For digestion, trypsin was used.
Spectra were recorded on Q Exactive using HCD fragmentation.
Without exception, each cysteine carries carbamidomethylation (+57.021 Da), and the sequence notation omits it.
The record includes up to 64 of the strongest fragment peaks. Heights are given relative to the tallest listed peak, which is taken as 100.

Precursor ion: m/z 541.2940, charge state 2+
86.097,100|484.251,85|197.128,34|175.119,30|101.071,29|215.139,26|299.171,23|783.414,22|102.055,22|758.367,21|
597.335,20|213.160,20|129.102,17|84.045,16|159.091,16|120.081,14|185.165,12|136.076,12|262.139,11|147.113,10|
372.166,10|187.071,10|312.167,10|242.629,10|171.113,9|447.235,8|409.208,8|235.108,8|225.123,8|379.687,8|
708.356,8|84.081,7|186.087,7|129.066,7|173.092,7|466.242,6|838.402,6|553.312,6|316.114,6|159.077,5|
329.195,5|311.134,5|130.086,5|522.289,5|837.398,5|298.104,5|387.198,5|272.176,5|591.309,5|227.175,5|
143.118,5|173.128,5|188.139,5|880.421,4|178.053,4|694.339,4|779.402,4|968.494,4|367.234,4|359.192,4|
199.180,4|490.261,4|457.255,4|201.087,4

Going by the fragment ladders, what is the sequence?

With a charge of 2+, the precursor at m/z 541.2940 amounts to 1080.573 Da as a neutral molecule.

Here is the y series, read from the C-terminus and starting from water plus a proton (19.018):
y1 175.119: +156.101 = R
y3 387.198: +212.079 = maybe D + P; order not shown
y4 484.251: +97.053 = P
y5 597.335: +113.084 = L/I
y6 783.414: +186.079 = W
y8 968.494: +185.080 = maybe A + N, or G + Q; order not shown
MH+ exceeds the last y ion by 113.09, corresponding to L/I

b ions in order from the N-terminus, measured from a proton (1.007):
b2 171.113: +170.106 = maybe A + V, or G + L/I; order not shown
b3 299.171: +128.058 = Q

Between the cleavages of b 171.113 and y 968.494, by the precursor mass: 57.02 = G

Reading, N- to C-terminus: LGQWLP[212.079]R (unresolved stretches are given as masses). L is written for L/I.

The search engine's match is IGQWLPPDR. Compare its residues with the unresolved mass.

212.079 = PD (calculated 212.080)
Total: 1080.572 Da calculated, 1080.573 Da from the precursor.

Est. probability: 99%
Peaks accounted for:
| m/z | ion |
|---|---|
| 86.097 | Imm-L/I |
| 484.251 | y4 |
| 175.119 | y1 |
| 101.071 | Imm-Q |
| 299.171 | b3 |
| 783.414 | y6 |
| 597.335 | y5 |
| 84.045 | Imm-Q-NH3 |
| 159.091 | Imm-W |
| 372.166 | int(GQW) |
| 242.629 | y4²⁺ |
| 171.113 | b2 |
| 447.235 | y7-H2O²⁺ |
| 186.087 | int(GQ) |
| 466.242 | y4-H2O |
| 387.198 | y3 |
| 143.118 | a2 |
| 968.494 | y8 |
Probable second peptide in the scan: EIEGELFDK [z=2] - y1 147.113, y2 262.139, y3 409.208, y4 522.289, y6 708.356, y7 837.398